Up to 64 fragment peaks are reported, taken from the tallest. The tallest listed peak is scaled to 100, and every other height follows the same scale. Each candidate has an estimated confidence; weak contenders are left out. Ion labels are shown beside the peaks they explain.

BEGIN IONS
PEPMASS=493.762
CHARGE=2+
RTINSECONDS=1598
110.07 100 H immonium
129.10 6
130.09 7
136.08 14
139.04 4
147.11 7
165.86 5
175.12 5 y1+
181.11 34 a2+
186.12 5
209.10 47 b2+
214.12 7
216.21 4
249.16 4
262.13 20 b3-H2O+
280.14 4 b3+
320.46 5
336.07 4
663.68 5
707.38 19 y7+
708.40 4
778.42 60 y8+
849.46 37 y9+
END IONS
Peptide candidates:
1. HAASGFLAGR, 80%
2. anything else, 20%

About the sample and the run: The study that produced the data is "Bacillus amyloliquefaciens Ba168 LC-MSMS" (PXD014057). Sample species: Bacillus amyloliquefaciens. Experimental condition: strain: Ba168 (CGMCC 6462); material: culture supernatant proteins; medium: inorganic nitrogen medium (glucose, ammonium sulfate); time: 72 h; extract: ammonium sulfate precipitate, tryptic digest. Enzyme used for proteolysis: trypsin. Mass spectrometer: Q Exactive.